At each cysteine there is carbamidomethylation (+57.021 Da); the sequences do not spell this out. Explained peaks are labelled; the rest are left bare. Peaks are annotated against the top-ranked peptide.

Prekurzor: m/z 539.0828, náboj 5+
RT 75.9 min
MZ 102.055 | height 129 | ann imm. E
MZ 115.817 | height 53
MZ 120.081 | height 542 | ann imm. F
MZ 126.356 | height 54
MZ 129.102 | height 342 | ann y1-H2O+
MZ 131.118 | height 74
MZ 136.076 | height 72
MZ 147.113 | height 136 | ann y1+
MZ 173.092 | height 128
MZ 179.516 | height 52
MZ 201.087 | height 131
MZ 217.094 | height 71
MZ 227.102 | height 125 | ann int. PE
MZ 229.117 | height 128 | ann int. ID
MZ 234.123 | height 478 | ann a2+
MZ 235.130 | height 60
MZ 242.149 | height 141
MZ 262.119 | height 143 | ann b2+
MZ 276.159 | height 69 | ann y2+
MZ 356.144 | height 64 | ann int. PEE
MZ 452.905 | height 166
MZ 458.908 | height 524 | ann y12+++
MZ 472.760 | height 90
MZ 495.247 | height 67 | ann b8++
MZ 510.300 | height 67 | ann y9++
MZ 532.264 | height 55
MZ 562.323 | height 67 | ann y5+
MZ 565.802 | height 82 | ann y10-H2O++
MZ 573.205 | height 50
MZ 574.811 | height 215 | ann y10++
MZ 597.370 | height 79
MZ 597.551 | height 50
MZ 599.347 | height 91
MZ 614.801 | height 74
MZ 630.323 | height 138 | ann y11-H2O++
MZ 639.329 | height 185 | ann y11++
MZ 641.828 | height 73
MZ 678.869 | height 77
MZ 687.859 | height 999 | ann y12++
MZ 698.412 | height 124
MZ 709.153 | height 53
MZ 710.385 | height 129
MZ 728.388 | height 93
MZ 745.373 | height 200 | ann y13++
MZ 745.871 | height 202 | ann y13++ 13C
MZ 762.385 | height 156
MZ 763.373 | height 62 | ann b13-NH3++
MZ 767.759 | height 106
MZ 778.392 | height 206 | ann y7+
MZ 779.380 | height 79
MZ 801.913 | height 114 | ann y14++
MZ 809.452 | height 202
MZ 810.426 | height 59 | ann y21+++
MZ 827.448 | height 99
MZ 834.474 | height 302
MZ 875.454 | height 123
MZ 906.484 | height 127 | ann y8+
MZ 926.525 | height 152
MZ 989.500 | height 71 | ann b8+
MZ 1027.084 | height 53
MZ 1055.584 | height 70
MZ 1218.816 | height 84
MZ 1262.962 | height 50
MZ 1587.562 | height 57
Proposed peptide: NFETLRIDVLDPEELKSESAKEK selected as M+1 (good)
Chemical formula: C117H192N30O42
Share of listed intensity explained: 61%
Backbone bonds with an ion: 13 of 22
From protein: Protein PBDC1 (PBDC1, Q9BVG4)
Protein positions: 78-100
Species: Homo sapiens
Neutral mass: 2690.378 Da (M+1 peak)

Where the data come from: The sample is from Homo sapiens. Digestion of the proteins employed trypsin. Fragmentation was done with HCD.